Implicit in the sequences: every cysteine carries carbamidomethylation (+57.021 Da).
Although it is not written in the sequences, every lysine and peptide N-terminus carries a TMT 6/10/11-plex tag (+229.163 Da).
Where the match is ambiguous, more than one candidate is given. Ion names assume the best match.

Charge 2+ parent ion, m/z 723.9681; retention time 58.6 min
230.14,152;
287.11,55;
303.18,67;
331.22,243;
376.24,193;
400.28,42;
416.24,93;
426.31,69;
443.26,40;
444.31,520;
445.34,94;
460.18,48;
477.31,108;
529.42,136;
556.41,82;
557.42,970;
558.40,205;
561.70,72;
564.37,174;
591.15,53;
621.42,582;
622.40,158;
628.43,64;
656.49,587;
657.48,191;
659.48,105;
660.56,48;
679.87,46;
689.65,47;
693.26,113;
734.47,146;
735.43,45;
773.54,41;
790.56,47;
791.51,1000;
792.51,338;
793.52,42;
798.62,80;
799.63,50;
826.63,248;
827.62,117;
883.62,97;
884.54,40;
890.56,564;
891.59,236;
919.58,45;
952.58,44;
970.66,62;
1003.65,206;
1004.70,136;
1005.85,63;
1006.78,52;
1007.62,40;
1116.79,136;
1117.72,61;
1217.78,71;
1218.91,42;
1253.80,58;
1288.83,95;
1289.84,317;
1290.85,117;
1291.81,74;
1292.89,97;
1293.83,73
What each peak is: {"y1": 376.24, "y2": 477.31, "y3": 564.37, "y4": 621.42, "y5": 734.47, "y6": 791.51, "y7": 890.56, "y8": 1003.65, "y9": 1116.79, "b1": 331.22, "b2": 444.31, "b3": 557.42, "b4": 656.49, "b6": 826.63, "b7": 883.62, "b8": 970.66, "y6-H2O": 773.54, "b2-H2O": 426.31, "b8-H2O": 952.58, "a1": 303.18, "a2": 416.24, "a3": 529.42, "a4": 628.43, "a6": 798.62, "b2 M+1": 445.34, "b3 M+1": 558.40, "y4 M+1": 622.40, "b4 M+1": 657.48, "y5 M+1": 735.43, "y6 M+1": 792.51, "b6 M+1": 827.62, "b7 M+1": 884.54, "y7 M+1": 891.59, "y8 M+1": 1004.70, "y9 M+1": 1117.72}
Proposed peptide: TLLVGLGSTK - 99%
Modifications: only the fixed ones | Elemental formula: C60[13C]8H121N13[15N]2O18 | Monoisotopic mass: 1445.9223 Da | Mass error: -0.5 ppm | Cleavages seen: 9 of 9 | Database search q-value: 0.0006 | Observed mass: 1445.922 Da

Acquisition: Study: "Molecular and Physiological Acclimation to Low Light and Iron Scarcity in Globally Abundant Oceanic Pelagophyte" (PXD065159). Sampled organism(s): Pelagomonas calceolata. Experimental condition: strain: CCMP1756; material: cells; medium: Aquil synthetic seawater; mixed conditions: iron replete, deplete and resupply at high and low light, day and night, plus pooled reference; fraction: 4. Enzymatic digestion was performed using trypsin. Recorded with CID fragmentation (instrument: LTQ Orbitrap Velos). Low-resolution MS/MS; allow 0.5 m/z on fragment masses.